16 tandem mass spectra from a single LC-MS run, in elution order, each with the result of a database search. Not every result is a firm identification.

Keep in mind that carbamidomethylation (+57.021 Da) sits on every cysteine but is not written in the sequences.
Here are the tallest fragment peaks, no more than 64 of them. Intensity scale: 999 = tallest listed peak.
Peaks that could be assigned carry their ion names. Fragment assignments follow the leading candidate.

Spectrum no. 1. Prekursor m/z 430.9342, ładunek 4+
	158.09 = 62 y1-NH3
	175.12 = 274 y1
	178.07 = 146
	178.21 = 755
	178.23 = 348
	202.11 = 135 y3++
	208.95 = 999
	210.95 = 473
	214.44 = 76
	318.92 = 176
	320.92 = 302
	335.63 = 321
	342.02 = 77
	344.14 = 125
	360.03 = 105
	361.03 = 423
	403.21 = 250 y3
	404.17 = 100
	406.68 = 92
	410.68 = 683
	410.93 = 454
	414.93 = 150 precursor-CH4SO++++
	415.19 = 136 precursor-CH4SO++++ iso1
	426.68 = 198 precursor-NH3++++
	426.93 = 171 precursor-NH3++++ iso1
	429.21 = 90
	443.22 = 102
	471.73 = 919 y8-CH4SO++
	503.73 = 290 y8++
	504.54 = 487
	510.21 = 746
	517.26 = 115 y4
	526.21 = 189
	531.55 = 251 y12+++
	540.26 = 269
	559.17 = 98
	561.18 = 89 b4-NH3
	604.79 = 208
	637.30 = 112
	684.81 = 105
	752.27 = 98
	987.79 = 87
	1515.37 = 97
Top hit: KCCEHGM(+15.99)RENPMR (90%)
Precursor error: +0.9 ppm | Matched intensity: 27% | Observed mass: 1719.708 Da | Residues whose order the peaks leave open: C2-H5, G6-E9, P11-M12

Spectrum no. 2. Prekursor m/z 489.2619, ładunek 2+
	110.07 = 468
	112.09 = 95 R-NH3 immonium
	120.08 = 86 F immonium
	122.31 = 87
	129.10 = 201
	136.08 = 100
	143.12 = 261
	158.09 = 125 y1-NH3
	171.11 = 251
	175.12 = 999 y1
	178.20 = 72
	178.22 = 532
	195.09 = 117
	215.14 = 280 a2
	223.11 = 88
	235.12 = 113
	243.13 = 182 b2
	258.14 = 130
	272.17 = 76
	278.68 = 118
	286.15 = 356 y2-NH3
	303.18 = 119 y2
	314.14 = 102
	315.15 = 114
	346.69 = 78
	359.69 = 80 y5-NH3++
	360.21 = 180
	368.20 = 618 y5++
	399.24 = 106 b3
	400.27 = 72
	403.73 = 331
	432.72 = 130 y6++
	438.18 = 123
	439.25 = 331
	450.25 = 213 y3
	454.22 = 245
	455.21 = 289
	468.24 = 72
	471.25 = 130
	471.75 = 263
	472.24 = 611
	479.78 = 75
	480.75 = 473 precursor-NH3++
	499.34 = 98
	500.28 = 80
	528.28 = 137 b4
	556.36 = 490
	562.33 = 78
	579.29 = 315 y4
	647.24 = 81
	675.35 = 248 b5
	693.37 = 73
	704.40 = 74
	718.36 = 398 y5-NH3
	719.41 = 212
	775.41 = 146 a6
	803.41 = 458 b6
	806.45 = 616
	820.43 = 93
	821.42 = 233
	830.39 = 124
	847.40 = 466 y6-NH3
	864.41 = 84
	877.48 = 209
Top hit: LEREFQR (90%)
Precursor error: +0.2 ppm | Matched intensity: 42% | Observed mass: 976.509 Da | Residues whose order the peaks leave open: none
Another precursor seems to contribute: VASYGVKPR (2+, m/z 488.78): b2 171.11, b3 258.14, y2 272.17, y3 400.27, y4 499.34, y5 556.36, y7 806.45, y8 877.48

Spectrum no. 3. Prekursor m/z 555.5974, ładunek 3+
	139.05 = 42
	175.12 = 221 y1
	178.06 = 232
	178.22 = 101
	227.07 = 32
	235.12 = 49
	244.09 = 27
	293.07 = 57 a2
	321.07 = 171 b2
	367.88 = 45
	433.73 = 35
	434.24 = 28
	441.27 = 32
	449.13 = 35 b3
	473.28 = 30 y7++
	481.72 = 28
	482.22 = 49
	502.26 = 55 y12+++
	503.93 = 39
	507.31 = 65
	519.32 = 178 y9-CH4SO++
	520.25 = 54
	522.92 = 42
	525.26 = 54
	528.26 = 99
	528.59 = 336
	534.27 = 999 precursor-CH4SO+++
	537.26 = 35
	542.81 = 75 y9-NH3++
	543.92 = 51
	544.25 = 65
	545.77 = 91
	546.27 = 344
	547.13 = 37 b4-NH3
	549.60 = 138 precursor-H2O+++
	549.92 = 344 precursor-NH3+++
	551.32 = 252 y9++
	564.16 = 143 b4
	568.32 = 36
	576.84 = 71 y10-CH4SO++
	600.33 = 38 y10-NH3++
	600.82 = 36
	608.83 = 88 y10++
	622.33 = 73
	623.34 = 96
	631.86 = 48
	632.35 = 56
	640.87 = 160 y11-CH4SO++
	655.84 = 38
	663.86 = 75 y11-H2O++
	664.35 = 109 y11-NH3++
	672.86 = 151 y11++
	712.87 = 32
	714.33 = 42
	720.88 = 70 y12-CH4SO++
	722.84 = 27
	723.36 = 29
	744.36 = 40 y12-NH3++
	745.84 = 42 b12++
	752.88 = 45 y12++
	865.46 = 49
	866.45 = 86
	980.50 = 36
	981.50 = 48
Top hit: CCQDGVTRLPM(+15.99)RR (99%)
Precursor error: -0.1 ppm | Matched intensity: 57% | Observed mass: 1663.770 Da | Residues whose order the peaks leave open: G5-V6, T7-R12

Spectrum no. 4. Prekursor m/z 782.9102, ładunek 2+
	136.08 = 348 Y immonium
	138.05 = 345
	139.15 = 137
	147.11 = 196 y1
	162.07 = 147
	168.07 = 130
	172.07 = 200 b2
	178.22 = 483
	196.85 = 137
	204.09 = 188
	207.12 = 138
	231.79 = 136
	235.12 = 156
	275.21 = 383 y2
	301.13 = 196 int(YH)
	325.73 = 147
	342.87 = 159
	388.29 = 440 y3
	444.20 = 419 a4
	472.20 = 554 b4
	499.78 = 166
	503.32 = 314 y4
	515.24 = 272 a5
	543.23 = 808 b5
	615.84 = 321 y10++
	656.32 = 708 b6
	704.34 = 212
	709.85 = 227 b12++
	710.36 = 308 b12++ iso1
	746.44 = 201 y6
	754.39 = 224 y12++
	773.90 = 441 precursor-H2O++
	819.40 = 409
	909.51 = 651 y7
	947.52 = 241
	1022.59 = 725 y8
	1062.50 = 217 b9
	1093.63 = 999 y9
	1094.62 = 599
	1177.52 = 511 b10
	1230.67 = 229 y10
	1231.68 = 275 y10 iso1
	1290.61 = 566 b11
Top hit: GNYHAIYKDDLKK (99%)
Precursor error: +0.8 ppm | Matched intensity: 73% | From protein: Protein S100 (S100A8, F6QJD8) | Position in protein: 24-36 | Species: Macaca mulatta | Observed mass: 1563.806 Da | Residues whose order the peaks leave open: K8-D9

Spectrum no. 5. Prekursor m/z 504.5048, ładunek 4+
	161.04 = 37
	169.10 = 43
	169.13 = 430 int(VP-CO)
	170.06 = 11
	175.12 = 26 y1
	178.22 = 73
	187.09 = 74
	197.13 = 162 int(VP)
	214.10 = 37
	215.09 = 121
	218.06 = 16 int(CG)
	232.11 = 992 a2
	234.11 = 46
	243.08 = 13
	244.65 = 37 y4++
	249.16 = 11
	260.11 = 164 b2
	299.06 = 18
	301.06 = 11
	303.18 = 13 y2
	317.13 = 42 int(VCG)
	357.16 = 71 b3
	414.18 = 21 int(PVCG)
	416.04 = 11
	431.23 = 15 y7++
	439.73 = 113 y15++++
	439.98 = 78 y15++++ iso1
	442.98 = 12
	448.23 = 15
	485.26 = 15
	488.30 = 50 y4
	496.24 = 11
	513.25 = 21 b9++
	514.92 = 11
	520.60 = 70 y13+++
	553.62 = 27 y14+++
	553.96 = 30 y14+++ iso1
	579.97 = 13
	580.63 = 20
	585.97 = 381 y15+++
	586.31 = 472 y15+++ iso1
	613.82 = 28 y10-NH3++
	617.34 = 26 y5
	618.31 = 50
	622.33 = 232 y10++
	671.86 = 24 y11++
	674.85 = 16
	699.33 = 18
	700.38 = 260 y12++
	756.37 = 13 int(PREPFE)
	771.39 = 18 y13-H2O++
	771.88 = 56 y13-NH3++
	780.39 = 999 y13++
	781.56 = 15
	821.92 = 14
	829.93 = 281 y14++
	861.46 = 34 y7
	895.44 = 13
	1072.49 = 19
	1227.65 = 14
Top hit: CVPVCGVPREPFEGKQR (99%)
Precursor error: +1.2 ppm | Matched intensity: 87% | From protein: Complement C1s (C1S, F7EI47) | Position in protein: 421-437 | Species: Macaca mulatta | Observed mass: 2013.990 Da | Residues whose order the peaks leave open: C1-V2, P8-R9, P11-F12, G14-K15

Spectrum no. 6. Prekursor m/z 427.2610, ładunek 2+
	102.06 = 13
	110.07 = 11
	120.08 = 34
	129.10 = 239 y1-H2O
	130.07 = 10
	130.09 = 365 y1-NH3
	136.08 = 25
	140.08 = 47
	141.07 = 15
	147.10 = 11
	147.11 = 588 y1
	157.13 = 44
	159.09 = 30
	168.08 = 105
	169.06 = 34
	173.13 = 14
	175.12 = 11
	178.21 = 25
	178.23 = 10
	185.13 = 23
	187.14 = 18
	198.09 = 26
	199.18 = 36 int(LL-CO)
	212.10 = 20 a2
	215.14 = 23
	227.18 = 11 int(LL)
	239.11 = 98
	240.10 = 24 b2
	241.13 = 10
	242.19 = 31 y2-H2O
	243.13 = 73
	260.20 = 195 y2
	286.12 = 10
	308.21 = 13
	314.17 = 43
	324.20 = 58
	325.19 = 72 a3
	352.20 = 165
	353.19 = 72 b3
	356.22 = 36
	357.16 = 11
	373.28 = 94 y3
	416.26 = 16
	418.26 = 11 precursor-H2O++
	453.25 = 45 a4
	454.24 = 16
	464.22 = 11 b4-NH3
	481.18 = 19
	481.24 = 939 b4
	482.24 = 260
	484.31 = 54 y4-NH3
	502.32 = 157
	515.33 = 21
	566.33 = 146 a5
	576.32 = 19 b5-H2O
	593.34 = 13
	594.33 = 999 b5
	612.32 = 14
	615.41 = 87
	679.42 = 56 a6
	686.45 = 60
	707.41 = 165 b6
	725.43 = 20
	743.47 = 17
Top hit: (-17.03)-QQLQLLK (60%)
Observed mass: 852.507 Da

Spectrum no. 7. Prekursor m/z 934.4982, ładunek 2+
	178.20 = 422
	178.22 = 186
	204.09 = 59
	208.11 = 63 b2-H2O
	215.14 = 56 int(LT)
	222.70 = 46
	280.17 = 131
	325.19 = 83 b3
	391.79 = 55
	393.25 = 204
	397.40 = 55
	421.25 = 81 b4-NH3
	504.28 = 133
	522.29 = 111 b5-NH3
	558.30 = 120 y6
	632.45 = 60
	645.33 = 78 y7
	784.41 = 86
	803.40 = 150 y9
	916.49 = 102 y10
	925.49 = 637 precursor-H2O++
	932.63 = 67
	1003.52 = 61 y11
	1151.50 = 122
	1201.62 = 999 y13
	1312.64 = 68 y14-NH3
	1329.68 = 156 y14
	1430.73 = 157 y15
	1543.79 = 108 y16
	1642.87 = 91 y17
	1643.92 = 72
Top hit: QPVLTQPTSLSASPGASAR (99%)
Precursor error: +1.0 ppm | Matched intensity: 65% | Observed mass: 1866.982 Da | Residues whose order the peaks leave open: Q1-P2, P7-T8, S11-A12, P14-R19

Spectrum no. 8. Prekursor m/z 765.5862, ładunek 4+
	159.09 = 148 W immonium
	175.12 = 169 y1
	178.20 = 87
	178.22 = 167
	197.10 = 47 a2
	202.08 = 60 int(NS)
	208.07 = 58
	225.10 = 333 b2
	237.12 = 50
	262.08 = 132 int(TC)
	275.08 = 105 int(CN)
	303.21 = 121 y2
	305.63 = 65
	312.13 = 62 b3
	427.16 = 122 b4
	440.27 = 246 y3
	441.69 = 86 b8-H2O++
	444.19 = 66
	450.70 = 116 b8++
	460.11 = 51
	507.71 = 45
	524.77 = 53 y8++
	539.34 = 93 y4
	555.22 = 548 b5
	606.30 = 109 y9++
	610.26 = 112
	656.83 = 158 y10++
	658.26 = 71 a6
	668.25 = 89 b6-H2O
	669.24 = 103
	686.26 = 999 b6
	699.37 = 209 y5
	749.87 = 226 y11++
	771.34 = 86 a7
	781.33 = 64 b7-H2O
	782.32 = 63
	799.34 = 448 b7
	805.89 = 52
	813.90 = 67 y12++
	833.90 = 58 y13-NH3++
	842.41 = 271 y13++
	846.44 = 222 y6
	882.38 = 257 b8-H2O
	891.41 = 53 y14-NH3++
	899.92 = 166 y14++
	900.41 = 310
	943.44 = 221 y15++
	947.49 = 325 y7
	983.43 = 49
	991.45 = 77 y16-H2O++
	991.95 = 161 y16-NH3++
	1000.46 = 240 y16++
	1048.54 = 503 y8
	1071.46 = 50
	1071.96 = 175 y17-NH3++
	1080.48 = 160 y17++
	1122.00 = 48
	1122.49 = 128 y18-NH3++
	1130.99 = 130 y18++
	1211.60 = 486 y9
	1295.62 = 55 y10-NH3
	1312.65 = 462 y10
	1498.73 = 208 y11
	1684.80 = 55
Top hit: SHSDQMLTCNSDGQWTYTTFCVHKR (99%)
Precursor error: +1.2 ppm | Matched intensity: 87% | Observed mass: 3058.316 Da | Residues whose order the peaks leave open: S1-H2

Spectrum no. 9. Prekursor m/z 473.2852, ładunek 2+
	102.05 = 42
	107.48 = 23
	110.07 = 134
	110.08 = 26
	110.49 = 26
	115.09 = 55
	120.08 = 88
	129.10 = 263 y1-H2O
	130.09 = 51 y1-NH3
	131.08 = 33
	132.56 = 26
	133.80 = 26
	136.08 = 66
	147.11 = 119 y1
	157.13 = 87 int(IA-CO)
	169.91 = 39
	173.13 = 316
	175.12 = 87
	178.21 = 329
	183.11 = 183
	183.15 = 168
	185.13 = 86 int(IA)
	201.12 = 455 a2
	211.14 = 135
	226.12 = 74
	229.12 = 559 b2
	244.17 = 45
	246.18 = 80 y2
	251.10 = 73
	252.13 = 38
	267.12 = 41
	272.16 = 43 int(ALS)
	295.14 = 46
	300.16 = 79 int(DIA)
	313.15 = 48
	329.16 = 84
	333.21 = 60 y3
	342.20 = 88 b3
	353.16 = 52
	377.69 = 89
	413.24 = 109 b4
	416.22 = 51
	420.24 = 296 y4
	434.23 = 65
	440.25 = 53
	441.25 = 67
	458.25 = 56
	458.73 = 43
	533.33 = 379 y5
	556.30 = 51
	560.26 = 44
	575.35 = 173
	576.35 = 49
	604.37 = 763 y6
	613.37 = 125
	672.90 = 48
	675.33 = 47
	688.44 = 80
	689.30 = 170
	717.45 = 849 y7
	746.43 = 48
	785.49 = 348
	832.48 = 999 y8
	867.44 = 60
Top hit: IDIALSSVK (99%)
Precursor error: +1.7 ppm | Matched intensity: 57% | Observed mass: 944.556 Da | Residues whose order the peaks leave open: none

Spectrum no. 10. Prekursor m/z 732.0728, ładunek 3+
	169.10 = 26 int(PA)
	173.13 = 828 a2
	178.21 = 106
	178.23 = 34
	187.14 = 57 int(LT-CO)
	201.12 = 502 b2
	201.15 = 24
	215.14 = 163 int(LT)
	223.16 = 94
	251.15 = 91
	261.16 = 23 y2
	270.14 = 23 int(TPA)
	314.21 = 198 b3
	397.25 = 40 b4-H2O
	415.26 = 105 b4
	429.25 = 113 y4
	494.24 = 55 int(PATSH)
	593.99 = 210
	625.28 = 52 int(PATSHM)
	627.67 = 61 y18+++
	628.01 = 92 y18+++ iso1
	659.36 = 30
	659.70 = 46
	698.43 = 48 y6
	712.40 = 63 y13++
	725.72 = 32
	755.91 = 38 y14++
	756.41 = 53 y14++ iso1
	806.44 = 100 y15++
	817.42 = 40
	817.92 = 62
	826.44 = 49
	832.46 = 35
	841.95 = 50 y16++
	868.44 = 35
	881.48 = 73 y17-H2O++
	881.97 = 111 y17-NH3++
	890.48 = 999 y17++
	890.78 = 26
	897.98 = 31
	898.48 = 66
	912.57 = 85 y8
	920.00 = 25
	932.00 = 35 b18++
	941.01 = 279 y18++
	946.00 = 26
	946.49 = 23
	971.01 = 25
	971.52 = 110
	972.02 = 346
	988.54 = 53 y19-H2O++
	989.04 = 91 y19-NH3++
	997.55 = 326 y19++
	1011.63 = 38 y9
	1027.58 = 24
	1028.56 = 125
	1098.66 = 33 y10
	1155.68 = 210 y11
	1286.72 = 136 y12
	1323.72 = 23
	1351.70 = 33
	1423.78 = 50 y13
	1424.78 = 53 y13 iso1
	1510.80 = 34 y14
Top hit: TVLTPATSHMGSVTIRIPANK (99%)
Precursor error: +1.2 ppm | Matched intensity: 75% | Observed mass: 2193.197 Da | Residues whose order the peaks leave open: T1-V2, T14-I15, R16-I17, N20-K21

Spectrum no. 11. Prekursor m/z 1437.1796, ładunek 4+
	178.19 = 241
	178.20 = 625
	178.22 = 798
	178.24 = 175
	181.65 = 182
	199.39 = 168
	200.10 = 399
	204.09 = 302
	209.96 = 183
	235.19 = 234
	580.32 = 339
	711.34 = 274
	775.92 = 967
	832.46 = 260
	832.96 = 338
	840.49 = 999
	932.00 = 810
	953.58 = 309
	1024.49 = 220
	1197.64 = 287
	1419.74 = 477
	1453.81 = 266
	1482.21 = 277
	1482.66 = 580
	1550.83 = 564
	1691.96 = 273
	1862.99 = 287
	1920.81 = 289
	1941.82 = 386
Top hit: unidentified
Observed mass: 5744.689 Da

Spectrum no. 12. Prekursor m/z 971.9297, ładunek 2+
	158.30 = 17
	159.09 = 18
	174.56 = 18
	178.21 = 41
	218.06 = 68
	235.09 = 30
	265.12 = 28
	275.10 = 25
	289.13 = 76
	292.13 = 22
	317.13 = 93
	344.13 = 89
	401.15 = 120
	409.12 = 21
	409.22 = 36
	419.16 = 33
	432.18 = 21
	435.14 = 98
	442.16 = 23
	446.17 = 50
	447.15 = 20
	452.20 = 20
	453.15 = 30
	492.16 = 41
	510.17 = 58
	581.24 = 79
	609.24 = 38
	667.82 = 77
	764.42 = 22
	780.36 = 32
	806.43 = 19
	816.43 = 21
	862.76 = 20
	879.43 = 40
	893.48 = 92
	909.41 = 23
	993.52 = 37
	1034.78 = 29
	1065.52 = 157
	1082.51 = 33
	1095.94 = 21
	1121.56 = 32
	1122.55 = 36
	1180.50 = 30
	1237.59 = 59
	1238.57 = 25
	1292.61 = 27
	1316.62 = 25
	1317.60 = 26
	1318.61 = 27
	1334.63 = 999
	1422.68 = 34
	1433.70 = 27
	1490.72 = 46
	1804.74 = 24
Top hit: no reliable match
Observed mass: 1941.845 Da

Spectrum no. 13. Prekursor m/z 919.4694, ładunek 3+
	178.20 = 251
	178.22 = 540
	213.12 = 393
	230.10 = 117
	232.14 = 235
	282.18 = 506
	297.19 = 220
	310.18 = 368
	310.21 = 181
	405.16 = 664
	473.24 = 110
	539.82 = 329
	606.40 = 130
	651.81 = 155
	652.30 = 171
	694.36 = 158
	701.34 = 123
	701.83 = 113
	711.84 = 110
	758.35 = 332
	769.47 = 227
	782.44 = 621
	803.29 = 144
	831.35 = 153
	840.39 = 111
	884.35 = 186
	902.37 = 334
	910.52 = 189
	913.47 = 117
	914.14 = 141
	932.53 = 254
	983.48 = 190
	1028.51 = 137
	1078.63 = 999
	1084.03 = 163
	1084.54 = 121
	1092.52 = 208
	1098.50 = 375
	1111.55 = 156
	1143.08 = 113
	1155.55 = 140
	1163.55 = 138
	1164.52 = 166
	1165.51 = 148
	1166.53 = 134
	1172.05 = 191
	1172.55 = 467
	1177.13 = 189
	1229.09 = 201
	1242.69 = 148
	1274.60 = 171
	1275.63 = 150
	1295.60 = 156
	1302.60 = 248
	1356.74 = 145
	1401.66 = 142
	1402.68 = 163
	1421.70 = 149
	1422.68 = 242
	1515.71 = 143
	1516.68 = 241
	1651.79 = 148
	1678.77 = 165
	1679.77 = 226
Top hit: unknown
Observed mass: 2755.386 Da

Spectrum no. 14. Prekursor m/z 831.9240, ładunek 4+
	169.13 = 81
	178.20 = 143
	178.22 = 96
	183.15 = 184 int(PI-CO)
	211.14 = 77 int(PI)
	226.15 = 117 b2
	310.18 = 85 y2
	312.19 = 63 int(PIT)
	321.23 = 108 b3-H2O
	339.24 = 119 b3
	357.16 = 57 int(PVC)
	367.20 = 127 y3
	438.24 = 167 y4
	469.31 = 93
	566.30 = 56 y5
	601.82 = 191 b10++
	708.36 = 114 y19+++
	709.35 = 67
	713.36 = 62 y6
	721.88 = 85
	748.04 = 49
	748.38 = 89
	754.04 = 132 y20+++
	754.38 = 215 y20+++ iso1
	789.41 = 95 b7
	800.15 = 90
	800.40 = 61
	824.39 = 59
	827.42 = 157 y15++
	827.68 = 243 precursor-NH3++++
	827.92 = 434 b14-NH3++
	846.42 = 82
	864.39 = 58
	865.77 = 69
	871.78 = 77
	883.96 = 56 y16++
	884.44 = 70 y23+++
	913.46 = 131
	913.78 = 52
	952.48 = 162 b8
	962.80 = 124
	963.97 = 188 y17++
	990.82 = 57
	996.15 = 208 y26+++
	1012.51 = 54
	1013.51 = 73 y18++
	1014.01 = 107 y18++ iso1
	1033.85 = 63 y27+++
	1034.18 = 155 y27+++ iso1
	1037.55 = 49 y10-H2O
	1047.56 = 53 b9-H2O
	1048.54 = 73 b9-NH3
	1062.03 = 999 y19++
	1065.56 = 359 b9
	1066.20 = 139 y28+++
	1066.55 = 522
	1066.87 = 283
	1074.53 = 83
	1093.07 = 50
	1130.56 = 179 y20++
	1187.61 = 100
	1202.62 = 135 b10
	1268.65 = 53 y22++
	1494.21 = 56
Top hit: KPITFSDYIHPVCLPDRETAASLFQAGYK (99%)
Precursor error: +0.6 ppm | Matched intensity: 69% | Observed mass: 3323.667 Da | Residues whose order the peaks leave open: T4-S6, P15-L23, Y28-K29

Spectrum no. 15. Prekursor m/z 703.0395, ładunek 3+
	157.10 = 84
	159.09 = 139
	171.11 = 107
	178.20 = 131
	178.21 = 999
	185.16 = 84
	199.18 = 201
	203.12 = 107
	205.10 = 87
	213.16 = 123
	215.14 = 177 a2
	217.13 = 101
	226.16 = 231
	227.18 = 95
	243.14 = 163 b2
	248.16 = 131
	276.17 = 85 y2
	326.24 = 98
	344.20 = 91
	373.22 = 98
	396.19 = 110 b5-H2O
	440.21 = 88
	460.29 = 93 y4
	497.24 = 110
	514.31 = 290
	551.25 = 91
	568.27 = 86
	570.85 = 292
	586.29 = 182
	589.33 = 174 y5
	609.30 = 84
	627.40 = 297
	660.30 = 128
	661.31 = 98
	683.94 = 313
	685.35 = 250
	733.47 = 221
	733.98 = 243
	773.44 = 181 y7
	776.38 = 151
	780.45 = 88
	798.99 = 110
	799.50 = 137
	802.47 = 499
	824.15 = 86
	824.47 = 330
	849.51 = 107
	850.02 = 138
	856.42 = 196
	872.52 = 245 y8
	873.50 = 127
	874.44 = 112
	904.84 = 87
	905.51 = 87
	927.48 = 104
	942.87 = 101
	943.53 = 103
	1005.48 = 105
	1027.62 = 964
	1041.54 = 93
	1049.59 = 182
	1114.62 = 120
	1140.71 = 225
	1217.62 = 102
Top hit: ELGGGFGSTQTTVVALEALTR (90%)
Precursor error: +0.5 ppm | Matched intensity: 11% | From protein: Complement C3 (LOC714514, A0A5F7ZKP5) | Position in protein: 1348-1368 | Species: Macaca mulatta | Observed mass: 2106.097 Da | Residues whose order the peaks leave open: E1-L2, G3-V13, A15-L16, A18-L19, T20-R21

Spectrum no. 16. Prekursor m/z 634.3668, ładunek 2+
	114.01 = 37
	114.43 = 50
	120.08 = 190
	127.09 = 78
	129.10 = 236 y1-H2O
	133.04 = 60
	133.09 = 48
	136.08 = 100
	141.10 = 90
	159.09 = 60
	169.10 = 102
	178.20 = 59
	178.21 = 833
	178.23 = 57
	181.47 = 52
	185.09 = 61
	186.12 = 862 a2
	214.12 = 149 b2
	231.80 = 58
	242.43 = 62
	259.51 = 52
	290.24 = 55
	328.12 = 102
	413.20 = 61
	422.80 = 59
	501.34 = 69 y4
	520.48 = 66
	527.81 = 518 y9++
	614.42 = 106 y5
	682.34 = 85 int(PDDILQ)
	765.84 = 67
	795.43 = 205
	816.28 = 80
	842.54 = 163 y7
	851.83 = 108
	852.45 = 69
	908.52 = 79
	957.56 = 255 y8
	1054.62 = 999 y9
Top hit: NVPDDILQLLK (99%)
Precursor error: +0.5 ppm | Matched intensity: 53% | Observed mass: 1266.719 Da | Residues whose order the peaks leave open: N1-V2, D5-I6, Q8-K11

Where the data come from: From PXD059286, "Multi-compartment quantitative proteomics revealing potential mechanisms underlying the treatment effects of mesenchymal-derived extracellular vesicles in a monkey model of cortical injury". Organism of origin: Macaca mulatta. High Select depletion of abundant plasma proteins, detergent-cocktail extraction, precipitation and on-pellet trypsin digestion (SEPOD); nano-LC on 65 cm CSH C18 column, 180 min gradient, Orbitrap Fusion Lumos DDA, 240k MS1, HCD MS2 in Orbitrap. Sample details: material: depleted plasma; health: cortical injury of primary motor cortex; time: 14 days after injury (before second infusion). The peptides come from proteins digested with trypsin. Spectra from Orbitrap Fusion Lumos, fragmentation method HCD.